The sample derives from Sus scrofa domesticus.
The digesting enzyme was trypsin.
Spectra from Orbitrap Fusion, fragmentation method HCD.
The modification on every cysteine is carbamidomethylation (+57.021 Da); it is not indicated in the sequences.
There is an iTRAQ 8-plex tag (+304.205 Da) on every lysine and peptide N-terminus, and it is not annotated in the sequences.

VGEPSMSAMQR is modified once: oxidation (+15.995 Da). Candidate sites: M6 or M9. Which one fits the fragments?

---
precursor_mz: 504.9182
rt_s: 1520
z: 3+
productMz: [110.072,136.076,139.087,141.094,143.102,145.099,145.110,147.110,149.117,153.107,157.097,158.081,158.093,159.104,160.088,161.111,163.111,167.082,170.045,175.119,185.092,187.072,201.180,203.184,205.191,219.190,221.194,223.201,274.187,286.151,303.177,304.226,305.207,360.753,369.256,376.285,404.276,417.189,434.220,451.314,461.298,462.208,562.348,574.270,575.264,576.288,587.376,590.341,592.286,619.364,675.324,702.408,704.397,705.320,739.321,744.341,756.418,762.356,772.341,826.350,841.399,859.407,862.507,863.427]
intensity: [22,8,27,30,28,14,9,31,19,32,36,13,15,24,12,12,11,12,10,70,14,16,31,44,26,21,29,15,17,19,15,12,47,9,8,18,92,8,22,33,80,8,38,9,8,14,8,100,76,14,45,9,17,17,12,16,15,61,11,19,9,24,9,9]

The position is M6, as in VGEPSM(+15.99)SAMQR. Fits M6, not M9: y3 at 434.220 and y5 at 592.286.

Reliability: confident
Peaks accounted for: y1 175.119, y2 303.177, y3 434.220, y5 592.286, y6 739.321, y7 826.350, y8^2+ 462.208, b1 404.276, b2 461.298, b3 590.341, y1-NH3 158.093, y2-NH3 286.151, y3-NH3 417.189, y5-H2O 574.270, y5-NH3 575.264, y6-CH4SO 675.324, y7-CH4SO 762.356, y8-CH4SO 859.407, b5-H2O 756.418, a1 376.285, a3 562.348, int(PS-CO) 157.097, int(PS-H2O) 167.082, int(PS) 185.092, int(GE) 187.072